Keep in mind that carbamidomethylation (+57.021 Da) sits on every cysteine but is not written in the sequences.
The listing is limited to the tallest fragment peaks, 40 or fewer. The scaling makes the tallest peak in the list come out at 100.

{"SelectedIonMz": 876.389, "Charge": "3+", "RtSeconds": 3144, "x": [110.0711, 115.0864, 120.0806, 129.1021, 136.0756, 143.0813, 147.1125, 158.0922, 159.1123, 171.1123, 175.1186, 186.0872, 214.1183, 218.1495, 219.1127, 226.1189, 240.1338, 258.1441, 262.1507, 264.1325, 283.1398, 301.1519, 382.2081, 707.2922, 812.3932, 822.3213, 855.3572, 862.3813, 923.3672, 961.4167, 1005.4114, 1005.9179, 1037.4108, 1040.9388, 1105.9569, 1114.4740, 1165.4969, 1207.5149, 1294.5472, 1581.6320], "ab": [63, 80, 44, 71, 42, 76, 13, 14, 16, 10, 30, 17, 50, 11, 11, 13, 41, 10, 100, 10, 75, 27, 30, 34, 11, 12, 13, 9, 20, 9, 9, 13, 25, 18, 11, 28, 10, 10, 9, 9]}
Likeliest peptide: [Carbamyl]-VASVFANADKGDDEKNTDNSEDSR (prob. 0.90)
Chemical formula: C104H163N33O47
Share of listed intensity explained: 75%
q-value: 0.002
From protein: Protein polybromo-1 (PBRM1, Q86U86)
Organism: Homo sapiens
Stretches of unproven order: N7-D9, G11-D13, N19-D22
Ion assignments: a1 = 115.0864 | F immonium = 120.0806 | b1 = 143.0813 | y1-17 = 158.0922 | y1 = 175.1186 | internal AN = 186.0872 | b2 = 214.1183 | internal FA = 219.1127 | internal EK-18 = 240.1338 | internal EK = 258.1441 | y2 = 262.1507 | b3-18 = 283.1398 | b3 = 301.1519 | b4-18 = 382.2081 | y6 = 707.2922 | y7 = 822.3213 | y15^2+ = 855.3572 | y8 = 923.3672 | y18^2+ = 1005.4114 | y18^2+ isotope = 1005.9179 | y9 = 1037.4108 | y19^2+ = 1040.9388 | y20-17^2+ = 1105.9569 | y20^2+ = 1114.4740 | y10 = 1165.4969 | y22^2+ = 1207.5149 | y11 = 1294.5472 | y14 = 1581.6320

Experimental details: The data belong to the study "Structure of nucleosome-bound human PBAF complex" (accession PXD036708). The sample material stems from Homo sapiens. Sample details: strain: Expi293F; material: purified recombinant PBAF complex bound to acetylated nucleosome; treatment: DSS cross-linking with ADP-BeF3. Proteins were digested with trypsin. The measurements used Q Exactive as the mass spectrometer and HCD for fragmentation.